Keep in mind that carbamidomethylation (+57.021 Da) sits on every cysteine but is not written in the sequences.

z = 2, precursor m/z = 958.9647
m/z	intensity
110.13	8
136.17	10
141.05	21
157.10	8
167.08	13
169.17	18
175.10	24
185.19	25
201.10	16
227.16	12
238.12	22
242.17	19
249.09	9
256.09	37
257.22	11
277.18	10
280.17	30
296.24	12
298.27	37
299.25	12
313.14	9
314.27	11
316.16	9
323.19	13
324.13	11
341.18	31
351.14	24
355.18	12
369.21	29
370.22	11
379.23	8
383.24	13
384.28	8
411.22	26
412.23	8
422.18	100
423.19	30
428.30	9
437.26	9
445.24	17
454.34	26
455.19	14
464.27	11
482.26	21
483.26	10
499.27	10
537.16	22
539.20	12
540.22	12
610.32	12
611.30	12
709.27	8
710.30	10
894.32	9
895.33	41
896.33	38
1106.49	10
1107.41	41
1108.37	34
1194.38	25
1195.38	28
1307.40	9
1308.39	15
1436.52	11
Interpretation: APSLLQLSPDWATN(deam)SCR, 0.98
Elemental formula: C82H129N23O28S
Calculated mass: 1915.9098 Da
Precursor error: +2.6 ppm
Share of listed intensity explained: 50%
Bonds covered: 12 of 16
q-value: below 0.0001
Neutral mass: 1915.915 Da
Fragment ions: y1 +R 175.10 | y3 +SC 422.18 | y4 +N(deam) 537.16 | y6 +AT 709.27 | y7 +W 895.33 | y9 +PD 1107.41 | y10 +S 1194.38 | y11 +L 1307.40 | b2 +AP 169.17 | b3 +S 256.09 | b4 +L 369.21 | b5 +L 482.26 | b6 +Q 610.32 | y1-H2O 157.10 | b3-H2O 238.12 | b4-H2O 351.14 | b5-H2O 464.27 | a2 141.05 | a4 341.18 | a5 454.34 | y3 13C 423.19 | y9 13C 1108.37

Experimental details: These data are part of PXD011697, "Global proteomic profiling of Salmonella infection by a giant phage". The sample material stems from Salmonella phage SPN3US. Sample conditions: material: cells; medium: M9CA medium with glucose. The protein sample was treated with trypsin for digestion. Acquisition was done on Orbitrap Fusion Lumos. Expect fragment mass errors of up to 0.5 m/z.